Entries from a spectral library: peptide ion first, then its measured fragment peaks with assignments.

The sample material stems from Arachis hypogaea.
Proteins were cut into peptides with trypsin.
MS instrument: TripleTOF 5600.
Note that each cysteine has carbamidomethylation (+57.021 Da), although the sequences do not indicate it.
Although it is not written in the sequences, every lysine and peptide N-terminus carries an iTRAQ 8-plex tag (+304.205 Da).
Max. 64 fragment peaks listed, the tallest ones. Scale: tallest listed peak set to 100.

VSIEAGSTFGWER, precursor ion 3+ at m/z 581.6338
102.057	15	Imm-E
110.070	33	?
130.064	20	?
132.081	23	?
136.077	32	?
138.038	19	?
141.096	21	?
143.102	24	?
145.106	16	?
147.107	15	?
159.092	44	Imm-W
162.099	18	?
173.129	15	?
175.119	56	y1
187.089	16	?
201.180	62	?
201.193	14	?
203.181	24	?
219.193	49	?
221.195	18	?
245.128	16	?
259.094	15	?
287.132	15	y2-NH3
304.161	14	y2
304.225	14	?
305.206	28	?
305.209	20	?
306.153	12	?
315.181	16	?
323.226	16	?
376.283	17	a1
404.272	61	?
404.290	44	?
451.312	42	?
451.331	23	?
461.300	20	?
468.273	14	?
473.284	18	?
473.299	100	b2-H2O
473.327	18	?
491.297	36	?
491.314	61	b2
547.257	58	y4
547.286	12	?
567.352	15	?
586.378	32	b3-H2O
593.312	13	?
604.391	21	b3
604.411	19	?
605.377	18	?
608.300	13	?
680.425	14	?
694.324	37	y5
733.405	16	?
733.452	25	b4
795.384	23	y6
846.380	13	?
882.391	18	?
930.519	20	b7-H2O
939.407	18	?
939.453	27	?
940.438	19	?
1010.469	28	y9
1121.502	15	y10-H2O
Probability correct: 99%